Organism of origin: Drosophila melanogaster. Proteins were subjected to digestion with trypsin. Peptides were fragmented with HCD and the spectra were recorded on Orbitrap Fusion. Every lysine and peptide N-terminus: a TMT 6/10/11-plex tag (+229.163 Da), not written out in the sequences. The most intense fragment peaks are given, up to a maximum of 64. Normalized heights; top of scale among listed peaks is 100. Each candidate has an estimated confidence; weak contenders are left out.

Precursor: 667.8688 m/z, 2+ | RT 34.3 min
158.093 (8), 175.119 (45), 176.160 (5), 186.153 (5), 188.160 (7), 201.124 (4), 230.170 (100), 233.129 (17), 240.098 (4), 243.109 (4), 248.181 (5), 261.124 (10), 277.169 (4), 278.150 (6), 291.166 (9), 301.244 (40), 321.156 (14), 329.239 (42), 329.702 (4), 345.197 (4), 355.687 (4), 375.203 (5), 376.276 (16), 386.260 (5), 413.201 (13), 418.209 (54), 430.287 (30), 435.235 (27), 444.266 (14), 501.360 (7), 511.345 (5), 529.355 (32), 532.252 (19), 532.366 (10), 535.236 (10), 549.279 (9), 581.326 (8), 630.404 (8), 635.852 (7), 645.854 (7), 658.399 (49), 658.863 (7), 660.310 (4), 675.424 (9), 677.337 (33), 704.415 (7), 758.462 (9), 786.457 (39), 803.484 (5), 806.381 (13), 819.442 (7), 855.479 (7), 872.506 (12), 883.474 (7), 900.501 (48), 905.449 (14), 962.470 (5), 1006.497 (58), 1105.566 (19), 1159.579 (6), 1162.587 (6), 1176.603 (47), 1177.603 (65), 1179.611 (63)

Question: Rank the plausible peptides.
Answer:
1. VTVEQNPYR | 99%

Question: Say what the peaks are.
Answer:
* 158.093 = y1-NH3
* 175.119 = y1
* 201.124 = internal TV
* 230.170 = whole tag
* 233.129 = internal PY-CO
* 243.109 = internal QN
* 261.124 = internal PY
* 301.244 = a1
* 321.156 = y2-NH3
* 329.239 = b1
* 418.209 = y3-NH3
* 430.287 = b2
* 435.235 = y3
* 501.360 = a3
* 511.345 = b3-H2O
* 529.355 = b3
* 532.252 = y4-NH3
* 549.279 = y4
* 630.404 = a4
* 658.399 = b4
* 658.863 = precursor-H2O 2+
* 660.310 = y5-NH3
* 677.337 = y5
* 758.462 = a5
* 786.457 = b5
* 806.381 = y6
* 872.506 = a6
* 883.474 = b6-NH3
* 900.501 = b6
* 905.449 = y7
* 1006.497 = y8

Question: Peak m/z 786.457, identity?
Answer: m/z 786.457 = b5; the first 5 residues (VTVEQ), charge 1+.